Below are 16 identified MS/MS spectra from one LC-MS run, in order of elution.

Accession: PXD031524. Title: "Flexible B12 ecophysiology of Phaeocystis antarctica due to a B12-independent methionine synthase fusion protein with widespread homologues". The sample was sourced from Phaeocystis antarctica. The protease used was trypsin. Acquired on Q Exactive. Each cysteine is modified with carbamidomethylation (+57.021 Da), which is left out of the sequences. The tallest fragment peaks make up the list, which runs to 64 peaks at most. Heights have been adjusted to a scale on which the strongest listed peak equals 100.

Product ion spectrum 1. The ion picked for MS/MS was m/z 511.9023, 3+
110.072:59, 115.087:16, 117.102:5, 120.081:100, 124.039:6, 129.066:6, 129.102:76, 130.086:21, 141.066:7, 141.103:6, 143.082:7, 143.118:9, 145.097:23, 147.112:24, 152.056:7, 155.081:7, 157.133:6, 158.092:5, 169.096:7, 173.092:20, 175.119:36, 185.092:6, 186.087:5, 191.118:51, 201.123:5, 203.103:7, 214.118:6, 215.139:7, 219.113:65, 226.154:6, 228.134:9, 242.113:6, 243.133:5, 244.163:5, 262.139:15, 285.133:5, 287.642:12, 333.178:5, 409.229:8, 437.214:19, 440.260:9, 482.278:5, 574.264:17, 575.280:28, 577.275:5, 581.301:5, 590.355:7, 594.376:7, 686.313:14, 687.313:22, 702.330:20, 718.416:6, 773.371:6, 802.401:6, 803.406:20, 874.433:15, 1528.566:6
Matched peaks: 175.119 y1; 437.214 y3; 219.113 y3 2+; 574.264 y4; 287.642 y4 2+; 702.330 y6; 773.371 y7; 158.092 y1-NH3; 169.096 b2-NH3; 110.072 imm H; 120.081 imm F
Putative peptide: KGTTEDEAGAHFDR
Assignment confidence: high
Calculated mass: 1532.6855 Da

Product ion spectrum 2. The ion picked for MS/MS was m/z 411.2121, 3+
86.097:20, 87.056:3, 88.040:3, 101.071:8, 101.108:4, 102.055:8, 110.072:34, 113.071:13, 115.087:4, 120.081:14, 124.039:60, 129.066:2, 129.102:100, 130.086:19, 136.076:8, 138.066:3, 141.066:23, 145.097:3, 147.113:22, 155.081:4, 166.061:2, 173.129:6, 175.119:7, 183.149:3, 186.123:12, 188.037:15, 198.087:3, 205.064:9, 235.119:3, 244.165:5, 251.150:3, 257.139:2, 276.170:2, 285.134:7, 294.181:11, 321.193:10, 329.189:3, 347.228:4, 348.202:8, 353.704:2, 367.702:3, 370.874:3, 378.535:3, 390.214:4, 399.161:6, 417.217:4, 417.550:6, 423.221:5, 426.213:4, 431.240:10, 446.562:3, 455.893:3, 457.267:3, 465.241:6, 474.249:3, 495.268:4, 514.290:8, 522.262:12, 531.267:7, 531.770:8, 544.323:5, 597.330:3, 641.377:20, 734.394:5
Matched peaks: 147.113 y1; 294.181 y2; 431.240 y3; 544.323 y4; 641.377 y5; 321.193 y5 2+; 457.267 y8 2+; 514.290 y10 2+; 205.064 b2; 129.102 y1-H2O; 130.086 y1-NH3; 276.170 y2-H2O; 141.066 b2-CH4SO; 198.087 b3-CH4SO; 399.161 b6-CH4SO; 348.202 internal PLH; 495.268 internal PLHF; 86.097 imm L/I; 101.108 imm K; 110.072 imm H; 120.081 imm F
Putative peptide: GM(+15.99)GGSGKPLHFK
Assignment confidence: high
Calculated mass: 1230.6179 Da

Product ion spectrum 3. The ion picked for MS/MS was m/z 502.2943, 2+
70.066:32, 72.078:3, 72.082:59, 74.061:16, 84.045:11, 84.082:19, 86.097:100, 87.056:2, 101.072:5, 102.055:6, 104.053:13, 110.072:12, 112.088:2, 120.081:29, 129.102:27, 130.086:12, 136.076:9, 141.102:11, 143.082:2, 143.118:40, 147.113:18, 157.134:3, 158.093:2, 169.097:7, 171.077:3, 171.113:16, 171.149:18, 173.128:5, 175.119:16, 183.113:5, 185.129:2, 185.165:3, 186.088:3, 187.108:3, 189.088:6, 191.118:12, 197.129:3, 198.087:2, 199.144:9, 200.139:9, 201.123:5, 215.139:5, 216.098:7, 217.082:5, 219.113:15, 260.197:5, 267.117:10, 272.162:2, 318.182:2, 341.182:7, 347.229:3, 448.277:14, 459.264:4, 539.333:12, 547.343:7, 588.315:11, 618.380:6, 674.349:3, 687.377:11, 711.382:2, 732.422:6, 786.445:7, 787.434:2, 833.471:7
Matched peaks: 147.113 y1; 260.197 y2; 347.229 y3; 448.277 y4; 547.343 y5; 618.380 y6; 732.422 y7; 833.471 y8; 171.113 b2; 272.162 b3; 129.102 y1-H2O; 130.086 y1-NH3; 143.118 a2; 158.093 internal NA-CO; 171.077 internal TS-H2O; 173.128 internal VT-CO; 183.113 internal VT-H2O; 186.088 internal NA; 189.088 internal TS; 197.129 internal LT-H2O; 198.087 internal TN-H2O; 201.123 internal VT; 215.139 internal LT; 216.098 internal TN; 72.082 imm V; 74.061 imm T; 84.082 imm K-NH3; 86.097 imm L/I; 87.056 imm N
Putative peptide: GLTNAVTSIK
Assignment confidence: very high
Calculated mass: 1002.5710 Da

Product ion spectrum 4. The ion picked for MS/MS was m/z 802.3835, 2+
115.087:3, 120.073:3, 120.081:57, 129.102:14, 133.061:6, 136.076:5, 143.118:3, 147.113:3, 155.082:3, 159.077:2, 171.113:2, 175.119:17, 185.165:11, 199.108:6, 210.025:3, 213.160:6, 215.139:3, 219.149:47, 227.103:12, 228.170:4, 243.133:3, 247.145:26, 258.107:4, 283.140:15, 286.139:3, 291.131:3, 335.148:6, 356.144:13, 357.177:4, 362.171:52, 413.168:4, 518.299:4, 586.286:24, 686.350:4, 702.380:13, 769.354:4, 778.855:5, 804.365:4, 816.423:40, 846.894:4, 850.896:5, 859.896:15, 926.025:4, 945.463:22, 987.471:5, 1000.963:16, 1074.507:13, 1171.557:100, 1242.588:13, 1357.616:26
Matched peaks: 175.119 y1; 518.299 y4; 702.380 y6; 816.423 y8; 945.463 y9; 1074.507 y10; 1171.557 y11; 586.286 y11 2+; 1242.588 y12; 1357.616 y13; 247.145 b2; 362.171 b3; 219.149 a2; 155.082 internal GP; 199.108 internal PE-CO; 215.139 internal TL; 227.103 internal PE; 243.133 internal LE; 286.139 internal VDA; 356.144 internal PEE; 413.168 internal DAPE; 120.081 imm F
Putative peptide: FVDAPEEGGPSTLER
Assignment confidence: very high
Calculated mass: 1602.7526 Da

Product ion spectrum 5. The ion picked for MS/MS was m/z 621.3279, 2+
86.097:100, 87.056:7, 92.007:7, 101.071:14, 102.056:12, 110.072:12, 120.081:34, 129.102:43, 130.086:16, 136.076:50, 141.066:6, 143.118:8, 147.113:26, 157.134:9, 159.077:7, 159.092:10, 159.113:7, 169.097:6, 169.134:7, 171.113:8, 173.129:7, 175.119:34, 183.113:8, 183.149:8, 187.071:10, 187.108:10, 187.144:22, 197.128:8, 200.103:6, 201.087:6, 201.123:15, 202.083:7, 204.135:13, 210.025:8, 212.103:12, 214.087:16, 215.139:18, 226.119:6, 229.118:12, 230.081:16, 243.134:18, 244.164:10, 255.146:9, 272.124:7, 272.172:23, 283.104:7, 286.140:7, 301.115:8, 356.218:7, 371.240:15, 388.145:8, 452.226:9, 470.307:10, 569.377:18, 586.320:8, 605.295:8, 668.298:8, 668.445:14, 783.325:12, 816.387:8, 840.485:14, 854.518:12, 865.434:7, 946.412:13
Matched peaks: 175.119 y1; 272.172 y2; 371.240 y3; 470.307 y4; 569.377 y5; 668.445 y6; 854.518 y8; 187.071 b2; 301.115 b3; 388.145 b4; 255.146 y2-NH3; 283.104 b3-H2O; 159.077 a2; 87.056 imm N; 102.056 imm E
Putative peptide: (+42.01)-GSNSGEVVVVPR
Assignment confidence: very high
Calculated mass: 1240.6412 Da

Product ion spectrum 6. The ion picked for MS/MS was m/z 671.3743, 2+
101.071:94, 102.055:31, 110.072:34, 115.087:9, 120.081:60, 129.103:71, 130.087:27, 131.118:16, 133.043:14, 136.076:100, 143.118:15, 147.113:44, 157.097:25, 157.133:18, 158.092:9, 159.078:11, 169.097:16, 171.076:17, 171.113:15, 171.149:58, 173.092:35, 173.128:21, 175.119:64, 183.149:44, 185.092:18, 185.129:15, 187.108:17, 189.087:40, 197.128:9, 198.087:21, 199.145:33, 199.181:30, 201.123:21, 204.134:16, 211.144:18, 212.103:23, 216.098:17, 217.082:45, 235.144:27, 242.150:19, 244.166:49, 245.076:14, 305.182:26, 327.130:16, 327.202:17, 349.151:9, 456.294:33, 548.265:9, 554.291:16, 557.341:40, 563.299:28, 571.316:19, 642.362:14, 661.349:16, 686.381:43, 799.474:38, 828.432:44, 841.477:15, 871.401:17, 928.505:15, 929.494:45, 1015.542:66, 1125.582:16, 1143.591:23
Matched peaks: 175.119 y1; 456.294 y4; 557.341 y5; 686.381 y6; 799.474 y7; 928.505 y8; 1015.542 y9; 1143.591 y10; 199.145 b2; 327.202 b3; 158.092 y1-NH3; 1125.582 y10-H2O; 563.299 y10-H2O 2+; 171.149 a2; 101.071 imm Q; 102.055 imm E
Putative peptide: VVQSELETPLAR
Assignment confidence: very high
Calculated mass: 1340.7300 Da

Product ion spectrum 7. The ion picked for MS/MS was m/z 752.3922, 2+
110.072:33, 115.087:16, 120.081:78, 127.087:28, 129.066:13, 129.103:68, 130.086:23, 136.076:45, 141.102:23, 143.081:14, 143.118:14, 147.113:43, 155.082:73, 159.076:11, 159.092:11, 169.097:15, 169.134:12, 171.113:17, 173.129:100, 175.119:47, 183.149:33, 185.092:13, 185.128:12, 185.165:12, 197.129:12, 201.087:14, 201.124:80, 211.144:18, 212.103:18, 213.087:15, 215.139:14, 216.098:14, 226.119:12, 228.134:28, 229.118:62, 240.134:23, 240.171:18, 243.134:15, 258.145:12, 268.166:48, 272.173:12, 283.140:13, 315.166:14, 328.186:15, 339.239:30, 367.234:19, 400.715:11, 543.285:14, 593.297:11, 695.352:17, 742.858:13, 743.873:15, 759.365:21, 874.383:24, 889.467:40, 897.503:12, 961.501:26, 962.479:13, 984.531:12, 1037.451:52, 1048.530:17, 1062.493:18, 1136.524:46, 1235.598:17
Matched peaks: 147.113 y1; 593.297 y5; 961.501 y9; 1048.530 y10; 229.118 b2; 328.186 b3; 129.103 y1-H2O; 130.086 y1-NH3; 315.166 y3-H2O; 897.503 y9-CH4SO; 984.531 y10-CH4SO; 201.124 a2; 743.873 prec-NH3 2+
Putative peptide: DIVQSPSAIIM(+15.99)EGK
Assignment confidence: high
Calculated mass: 1502.7650 Da

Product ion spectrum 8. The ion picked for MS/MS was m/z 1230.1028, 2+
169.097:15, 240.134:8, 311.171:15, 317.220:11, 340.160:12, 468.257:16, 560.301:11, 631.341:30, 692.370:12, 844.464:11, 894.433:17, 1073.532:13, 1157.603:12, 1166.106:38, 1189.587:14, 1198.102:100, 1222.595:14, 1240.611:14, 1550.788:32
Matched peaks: 317.220 y3; 560.301 y5; 631.341 y6; 844.464 y8; 468.257 b5; 894.433 b9; 169.097 b2-NH3; 1198.102 prec-CH4SO 2+; 340.160 internal GPNA
Putative peptide: KGPNAPDVDM(+15.99)SVLM(+15.99)GANVANEVAK
Assignment confidence: high
Calculated mass: 2458.1832 Da

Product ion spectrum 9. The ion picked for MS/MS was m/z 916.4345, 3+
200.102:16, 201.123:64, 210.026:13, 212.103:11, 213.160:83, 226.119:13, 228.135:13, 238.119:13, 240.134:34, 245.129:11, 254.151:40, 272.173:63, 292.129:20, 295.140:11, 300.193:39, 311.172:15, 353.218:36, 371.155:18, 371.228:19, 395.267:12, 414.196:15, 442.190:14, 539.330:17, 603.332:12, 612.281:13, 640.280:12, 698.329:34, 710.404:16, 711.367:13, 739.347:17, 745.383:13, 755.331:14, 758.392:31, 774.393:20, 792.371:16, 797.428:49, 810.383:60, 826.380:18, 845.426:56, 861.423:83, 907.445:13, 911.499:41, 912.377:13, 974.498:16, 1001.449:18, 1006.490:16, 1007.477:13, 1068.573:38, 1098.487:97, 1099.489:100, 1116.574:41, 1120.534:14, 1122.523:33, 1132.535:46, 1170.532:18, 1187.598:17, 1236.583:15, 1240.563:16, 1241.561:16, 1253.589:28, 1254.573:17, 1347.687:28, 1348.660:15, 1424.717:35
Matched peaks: 603.332 y5; 774.393 y7; 861.423 y8; 974.498 y9; 640.280 b5; 739.347 b6; 810.383 b7; 907.445 b8; 1122.523 b11; 1253.589 b12; 245.129 y4-NH3 2+; 539.330 y5-CH4SO; 797.428 y8-CH4SO; 792.371 b7-H2O; 612.281 a5
Putative peptide: EIMEHVAPAGSMYQAGTLSGNPLAM(+15.99)R
Assignment confidence: high
Calculated mass: 2746.2877 Da

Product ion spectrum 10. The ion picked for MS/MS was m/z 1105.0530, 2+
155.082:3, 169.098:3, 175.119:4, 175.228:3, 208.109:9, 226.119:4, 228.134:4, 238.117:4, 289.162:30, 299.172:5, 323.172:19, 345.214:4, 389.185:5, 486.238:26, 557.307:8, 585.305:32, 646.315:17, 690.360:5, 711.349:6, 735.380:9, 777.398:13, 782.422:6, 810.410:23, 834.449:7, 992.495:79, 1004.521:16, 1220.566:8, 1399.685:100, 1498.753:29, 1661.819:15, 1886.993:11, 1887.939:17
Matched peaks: 175.119 y1; 289.162 y3; 646.315 y6; 1399.685 y13; 1498.753 y14; 1661.819 y15; 992.495 y18 2+; 155.082 b2; 226.119 b3; 323.172 b4; 711.349 b7; 810.410 b8; 208.109 b3-H2O; 782.422 a8; 169.098 internal PA; 389.185 internal PQY; 486.238 internal PPQY; 585.305 internal PPQYV
Putative peptide: GPAPPQYVPTQAQLDELDGGR
Assignment confidence: high
Calculated mass: 2208.0811 Da

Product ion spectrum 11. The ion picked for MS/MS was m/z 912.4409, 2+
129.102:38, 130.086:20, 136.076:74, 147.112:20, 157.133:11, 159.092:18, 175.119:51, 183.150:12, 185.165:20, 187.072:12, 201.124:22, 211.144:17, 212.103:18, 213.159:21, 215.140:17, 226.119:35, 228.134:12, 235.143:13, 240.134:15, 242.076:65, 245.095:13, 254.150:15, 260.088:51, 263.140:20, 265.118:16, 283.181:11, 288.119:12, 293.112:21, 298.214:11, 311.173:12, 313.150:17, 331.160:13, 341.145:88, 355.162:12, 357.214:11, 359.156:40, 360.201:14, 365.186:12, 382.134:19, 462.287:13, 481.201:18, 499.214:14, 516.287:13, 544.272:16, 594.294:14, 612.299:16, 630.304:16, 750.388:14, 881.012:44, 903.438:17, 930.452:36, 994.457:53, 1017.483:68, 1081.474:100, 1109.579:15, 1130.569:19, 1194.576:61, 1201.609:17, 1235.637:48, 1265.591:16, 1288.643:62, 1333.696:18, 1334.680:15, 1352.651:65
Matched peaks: 147.112 y1; 365.186 y3; 994.457 y9; 1081.474 y10; 1194.576 y11; 1265.591 y12; 1352.651 y13; 260.088 b3; 359.156 b4; 630.304 b7; 129.102 y1-H2O; 130.086 y1-NH3; 201.124 y2-NH3; 544.272 y5-CH4SO; 930.452 y9-CH4SO; 1017.483 y10-CH4SO; 1130.569 y11-CH4SO; 1201.609 y12-CH4SO; 1288.643 y13-CH4SO; 242.076 b3-H2O; 341.145 b4-H2O; 612.299 b7-H2O; 331.160 a4; 903.438 prec-H2O 2+; 357.214 internal GSVL
Putative peptide: DGSVLSALSGSELNEM(+15.99)AK
Assignment confidence: very high
Calculated mass: 1822.8619 Da

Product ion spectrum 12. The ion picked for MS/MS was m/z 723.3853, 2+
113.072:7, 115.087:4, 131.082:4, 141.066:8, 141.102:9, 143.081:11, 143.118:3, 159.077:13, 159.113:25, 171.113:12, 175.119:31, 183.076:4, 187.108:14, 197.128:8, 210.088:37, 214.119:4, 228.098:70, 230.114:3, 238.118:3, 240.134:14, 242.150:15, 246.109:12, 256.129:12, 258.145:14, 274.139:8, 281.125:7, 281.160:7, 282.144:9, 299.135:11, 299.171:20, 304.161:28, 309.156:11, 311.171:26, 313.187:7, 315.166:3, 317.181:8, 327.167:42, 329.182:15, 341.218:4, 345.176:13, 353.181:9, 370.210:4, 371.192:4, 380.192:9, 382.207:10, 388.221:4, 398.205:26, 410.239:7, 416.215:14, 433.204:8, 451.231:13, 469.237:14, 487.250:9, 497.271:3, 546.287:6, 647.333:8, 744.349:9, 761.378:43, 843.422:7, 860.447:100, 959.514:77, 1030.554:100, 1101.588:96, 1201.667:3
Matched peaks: 175.119 y1; 304.161 y2; 433.204 y3; 546.287 y4; 647.333 y5; 761.378 y6; 860.447 y7; 959.514 y8; 1030.554 y9; 1101.588 y10; 159.077 b2; 246.109 b3; 345.176 b4; 416.215 b5; 487.250 b6; 744.349 y6-NH3; 843.422 y7-NH3; 141.066 b2-H2O; 228.098 b3-H2O; 327.167 b4-H2O; 398.205 b5-H2O; 469.237 b6-H2O; 131.082 a2; 317.181 a4; 388.221 a5; 115.087 internal AA-CO; 143.081 internal AA; 143.118 internal VA-CO; 159.113 internal SV-CO; 171.113 internal VA; 187.108 internal SV; 214.119 internal VN; 240.134 internal SVA-H2O; 242.150 internal VAA; 256.129 internal SSV-H2O; 258.145 internal SVA; 274.139 internal SSV; 311.171 internal NTL-H2O; 313.187 internal VVN; 315.166 internal VNT; 329.182 internal NTL; 341.218 internal VAAV
Putative peptide: ASSVAAVVNTLEER
Assignment confidence: very high
Calculated mass: 1444.7522 Da

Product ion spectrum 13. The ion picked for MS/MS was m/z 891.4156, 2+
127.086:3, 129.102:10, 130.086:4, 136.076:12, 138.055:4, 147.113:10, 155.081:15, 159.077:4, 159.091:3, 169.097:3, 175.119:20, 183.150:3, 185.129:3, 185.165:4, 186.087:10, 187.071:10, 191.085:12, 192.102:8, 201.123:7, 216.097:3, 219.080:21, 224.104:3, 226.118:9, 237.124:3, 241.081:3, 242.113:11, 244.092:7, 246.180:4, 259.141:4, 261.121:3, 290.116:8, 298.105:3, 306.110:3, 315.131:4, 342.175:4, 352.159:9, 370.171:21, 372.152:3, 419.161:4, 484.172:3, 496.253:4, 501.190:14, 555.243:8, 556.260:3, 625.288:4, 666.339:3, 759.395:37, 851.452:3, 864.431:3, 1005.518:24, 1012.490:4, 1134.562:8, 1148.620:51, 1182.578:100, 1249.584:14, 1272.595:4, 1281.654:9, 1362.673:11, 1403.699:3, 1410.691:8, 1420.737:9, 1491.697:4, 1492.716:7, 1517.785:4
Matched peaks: 175.119 y1; 496.253 y4; 625.288 y5; 1182.578 y10; 1281.654 y11; 1410.691 y12; 187.071 b2; 244.092 b3; 372.152 b4; 501.190 b5; 484.172 b5-NH3; 159.077 a2; 216.097 a3; 315.131 internal GQE; 136.076 imm Y
Putative peptide: DAGQEVPAFLEEASYR
Assignment confidence: high
Calculated mass: 1780.8268 Da
Another precursor seems to contribute: YTPGSQPSIEESLFVK (2+), giving 147.113 y1; 246.180 y2; 851.452 y7; 1148.620 y10; 1420.737 y13; 1517.785 y14

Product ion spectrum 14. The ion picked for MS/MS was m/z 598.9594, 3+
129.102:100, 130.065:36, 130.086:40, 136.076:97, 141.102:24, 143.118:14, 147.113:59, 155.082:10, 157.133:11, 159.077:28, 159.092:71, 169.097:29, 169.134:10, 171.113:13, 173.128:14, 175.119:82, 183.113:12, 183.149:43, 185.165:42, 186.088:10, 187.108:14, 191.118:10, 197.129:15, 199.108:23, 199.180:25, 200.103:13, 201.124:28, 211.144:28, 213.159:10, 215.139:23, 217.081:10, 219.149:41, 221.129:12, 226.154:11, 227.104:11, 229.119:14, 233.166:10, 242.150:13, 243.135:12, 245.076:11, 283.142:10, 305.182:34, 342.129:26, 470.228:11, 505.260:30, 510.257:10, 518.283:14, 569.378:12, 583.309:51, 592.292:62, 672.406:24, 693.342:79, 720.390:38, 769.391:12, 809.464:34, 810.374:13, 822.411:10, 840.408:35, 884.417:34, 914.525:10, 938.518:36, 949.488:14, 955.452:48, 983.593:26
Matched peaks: 147.113 y1; 305.182 y3; 505.260 y5; 592.292 y6; 693.342 y7; 840.408 y8; 226.154 b2; 470.228 b4; 583.309 b5; 769.391 b6; 884.417 b7; 955.452 b8; 129.102 y1-H2O; 130.086 y1-NH3; 201.124 y2-NH3; 822.411 y8-H2O; 169.097 b3-H2O 2+; 227.104 b4-NH3 2+; 342.129 internal PED; 159.092 imm W
Putative peptide: KPEDIWDAFTSAESAK
Assignment confidence: very high
Calculated mass: 1793.8472 Da

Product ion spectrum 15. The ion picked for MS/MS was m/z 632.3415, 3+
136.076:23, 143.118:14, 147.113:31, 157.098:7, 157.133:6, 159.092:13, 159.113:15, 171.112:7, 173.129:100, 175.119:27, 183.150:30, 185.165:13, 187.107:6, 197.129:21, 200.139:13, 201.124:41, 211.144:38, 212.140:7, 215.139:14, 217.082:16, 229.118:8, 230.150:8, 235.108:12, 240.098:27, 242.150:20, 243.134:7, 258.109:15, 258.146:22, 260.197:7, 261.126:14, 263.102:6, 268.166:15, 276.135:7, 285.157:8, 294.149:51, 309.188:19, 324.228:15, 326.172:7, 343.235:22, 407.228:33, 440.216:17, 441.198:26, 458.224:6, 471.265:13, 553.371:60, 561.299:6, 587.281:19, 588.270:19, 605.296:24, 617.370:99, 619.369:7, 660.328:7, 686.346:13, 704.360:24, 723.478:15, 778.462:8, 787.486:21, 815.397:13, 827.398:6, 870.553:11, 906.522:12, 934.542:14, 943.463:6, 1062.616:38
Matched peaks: 147.113 y1; 294.149 y2; 407.228 y3; 617.370 y5; 309.188 y5 2+; 934.542 y8; 242.150 b2; 458.224 b4; 605.296 b5; 704.360 b6; 230.150 y2-CH4SO; 343.235 y3-CH4SO; 553.371 y5-CH4SO; 723.478 y7-CH4SO; 326.172 b3-NH3; 440.216 b4-H2O; 441.198 b4-NH3; 587.281 b5-H2O; 588.270 b5-NH3; 686.346 b6-H2O; 815.397 b7-H2O; 943.463 b8-H2O; 268.166 internal GLP; 324.228 internal LPI; 471.265 internal PIIM(+15.99)
Putative peptide: QLTDFVEQFGLPIIM(+15.99)K
Assignment confidence: very high
Calculated mass: 1893.9910 Da

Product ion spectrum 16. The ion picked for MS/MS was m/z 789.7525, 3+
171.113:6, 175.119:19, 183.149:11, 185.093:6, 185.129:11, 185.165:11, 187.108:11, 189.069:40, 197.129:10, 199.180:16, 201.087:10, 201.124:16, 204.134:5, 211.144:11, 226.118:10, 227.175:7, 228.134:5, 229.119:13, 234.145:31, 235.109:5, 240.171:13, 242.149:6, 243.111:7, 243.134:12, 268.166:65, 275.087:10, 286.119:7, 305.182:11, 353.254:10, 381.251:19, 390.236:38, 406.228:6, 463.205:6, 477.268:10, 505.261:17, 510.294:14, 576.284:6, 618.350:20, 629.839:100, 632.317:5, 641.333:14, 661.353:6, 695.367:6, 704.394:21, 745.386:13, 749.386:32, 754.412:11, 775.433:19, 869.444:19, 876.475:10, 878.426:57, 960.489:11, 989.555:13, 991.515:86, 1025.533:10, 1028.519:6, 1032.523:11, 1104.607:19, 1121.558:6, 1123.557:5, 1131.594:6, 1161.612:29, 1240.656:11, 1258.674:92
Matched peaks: 204.134 y2; 305.182 y3; 406.228 y4; 477.268 y5; 704.394 y8; 775.433 y9; 1032.523 y11; 1131.594 y12; 227.175 b2; 390.236 b3; 661.353 b6; 960.489 b9; 1123.557 b10; 187.108 y2-NH3; 695.367 y14-H2O 2+; 199.180 a2
Putative peptide: LLYEAAPMAYLVEQAGGLATTGK
Assignment confidence: very high
Calculated mass: 2366.2192 Da